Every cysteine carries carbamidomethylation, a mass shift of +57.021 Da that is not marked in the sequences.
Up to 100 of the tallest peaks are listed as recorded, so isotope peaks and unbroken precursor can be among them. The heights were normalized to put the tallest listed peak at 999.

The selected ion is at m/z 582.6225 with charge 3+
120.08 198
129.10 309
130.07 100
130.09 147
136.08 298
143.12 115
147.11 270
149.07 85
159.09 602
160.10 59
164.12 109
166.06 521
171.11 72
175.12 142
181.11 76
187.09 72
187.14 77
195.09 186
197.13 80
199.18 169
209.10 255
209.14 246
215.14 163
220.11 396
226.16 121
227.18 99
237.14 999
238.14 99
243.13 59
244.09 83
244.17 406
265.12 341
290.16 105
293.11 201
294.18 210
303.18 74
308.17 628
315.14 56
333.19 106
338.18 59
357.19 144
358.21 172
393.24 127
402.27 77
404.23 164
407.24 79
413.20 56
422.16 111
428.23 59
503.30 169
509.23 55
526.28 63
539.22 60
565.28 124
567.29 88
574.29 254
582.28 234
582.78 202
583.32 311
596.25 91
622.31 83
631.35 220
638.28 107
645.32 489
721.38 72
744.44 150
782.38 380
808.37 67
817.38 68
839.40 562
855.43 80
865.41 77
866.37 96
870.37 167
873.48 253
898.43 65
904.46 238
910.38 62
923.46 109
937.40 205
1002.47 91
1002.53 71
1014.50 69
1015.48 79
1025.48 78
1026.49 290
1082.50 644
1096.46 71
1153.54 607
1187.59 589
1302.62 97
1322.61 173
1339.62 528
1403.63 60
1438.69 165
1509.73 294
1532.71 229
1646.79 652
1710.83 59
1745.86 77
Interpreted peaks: 237.14 b2, 1646.79 y15, 1082.50 y10, 308.17 b3, 1153.54 y11, 159.09 imm(W), 839.40 y8, 1339.62 y12, 645.32 y6, 244.17 y2, 782.38 y7, 129.10 y1-H2O, 1509.73 y14, 147.11 y1, 209.10 internal-HA, 574.29 y5, 209.14 a2, 195.09 internal-GH, 1322.61 y12-NH3, 358.21 y3, 1438.69 y13, 130.09 y1-NH3, 357.19 internal-AVW, 226.16 y2-H2O, 143.12 internal-AV-CO, 290.16 b3-H2O, 238.14 b2 iso1, 244.09 internal-EN, 407.24 b4, 1025.48 y9, 1745.86 precursor, 181.11 internal-HA-CO, 171.11 internal-AV, 721.38 b7, 160.10 imm(W) iso1, 428.23 internal-AVWA, 315.14 internal-WAG
Peptide call: VHAVWAGWGHASENPK
Confidence in the match: 0.99
PTMs: none; Monoisotopic mass: 1744.8434 Da; Share of listed intensity explained: 53%; Measured neutral mass: 1744.846 Da; Specificity: one end was not made by the enzyme; Order not shown by the fragments: S12-E13

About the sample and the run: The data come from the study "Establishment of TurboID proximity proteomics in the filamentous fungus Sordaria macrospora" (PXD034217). The sample derives from Sordaria macrospora. Mycelium ground in liquid nitrogen, lysed, SDS-denatured; biotinylated proteins enriched on Strep-Tactin Sepharose, short SDS-PAGE, in-gel trypsin digest, C18 StageTips; nanoLC C18 50 cm, Q Exactive HF, HCD, label-free quantification (MaxQuant). Experimental condition: material: mycelium; medium: Sordaria Westergaard's medium with 50 nM biotin and 40 mg/L arginine; time: 4 days growth; treatment: biotin boost 10 µM, 30 min; extract: biotin affinity purification (Strep-Tactin). Proteins were cut into peptides with trypsin. MS instrument: Q Exactive HF. Multiply charged fragments may be listed at their singly charged m/z, since the data were charge-deconvoluted.